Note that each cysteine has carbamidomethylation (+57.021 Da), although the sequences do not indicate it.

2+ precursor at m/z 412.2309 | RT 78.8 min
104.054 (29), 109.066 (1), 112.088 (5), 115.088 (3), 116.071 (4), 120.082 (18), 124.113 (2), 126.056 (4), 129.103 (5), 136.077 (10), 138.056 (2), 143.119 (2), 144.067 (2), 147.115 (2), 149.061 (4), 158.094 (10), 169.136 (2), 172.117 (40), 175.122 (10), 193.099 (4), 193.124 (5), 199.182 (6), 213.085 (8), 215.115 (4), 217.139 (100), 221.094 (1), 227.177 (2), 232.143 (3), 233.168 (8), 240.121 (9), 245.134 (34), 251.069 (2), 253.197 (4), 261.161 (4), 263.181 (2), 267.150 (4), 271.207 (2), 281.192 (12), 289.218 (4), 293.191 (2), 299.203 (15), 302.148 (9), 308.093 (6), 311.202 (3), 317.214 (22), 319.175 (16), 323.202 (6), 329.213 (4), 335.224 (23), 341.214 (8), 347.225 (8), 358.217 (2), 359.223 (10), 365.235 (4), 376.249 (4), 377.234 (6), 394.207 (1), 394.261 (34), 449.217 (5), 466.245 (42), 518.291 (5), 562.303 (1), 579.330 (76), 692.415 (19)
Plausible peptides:
1. MLGFLSR | 45%
2. MLGFISR | 45%
Fragment matches (first sequence):
ion	m/z
imm(M)	104.054
imm(R-NH3)	112.088
imm(F)	120.082
y1-NH3	158.094
y1	175.122
a2	217.139
int. FL-CO	233.168
b2	245.134
int. FL	261.161
b3	302.148
y3-NH3	358.217
b4	449.217
b5	562.303
y5	579.330
y6	692.415

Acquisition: The sample comes from Oryctolagus sp. 'Rabbit_OD'. The sample: material: purified SUMO-remnant antibody; treatment: cross-linked with NQTGG peptide (DSS). The peptides result from digestion with trypsin.